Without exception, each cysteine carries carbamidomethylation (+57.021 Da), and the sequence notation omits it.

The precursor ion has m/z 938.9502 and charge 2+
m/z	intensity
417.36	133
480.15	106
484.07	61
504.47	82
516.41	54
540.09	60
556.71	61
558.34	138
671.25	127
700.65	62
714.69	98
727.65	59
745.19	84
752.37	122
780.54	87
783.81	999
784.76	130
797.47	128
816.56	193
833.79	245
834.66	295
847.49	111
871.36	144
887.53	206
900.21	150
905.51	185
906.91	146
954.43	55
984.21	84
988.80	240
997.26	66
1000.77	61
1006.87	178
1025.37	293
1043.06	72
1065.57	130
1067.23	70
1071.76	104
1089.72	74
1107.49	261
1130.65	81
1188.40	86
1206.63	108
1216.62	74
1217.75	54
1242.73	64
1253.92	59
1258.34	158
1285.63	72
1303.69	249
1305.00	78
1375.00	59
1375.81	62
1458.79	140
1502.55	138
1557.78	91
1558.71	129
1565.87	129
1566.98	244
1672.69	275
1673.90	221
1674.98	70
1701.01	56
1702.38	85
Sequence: not identified
Neutral mass: 1875.886 Da

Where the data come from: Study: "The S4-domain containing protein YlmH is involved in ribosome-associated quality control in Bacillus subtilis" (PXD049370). Sample: Bacillus subtilis subsp. subtilis str. 168. Experimental condition: strain: 168; material: cells; medium: LB; extract: anti-FLAG affinity pull-down, in-gel tryptic digest. The proteins underwent trypsin digestion. Mass spectrometer: Q Exactive Plus. Fragment m/z values are accurate only to about 0.5.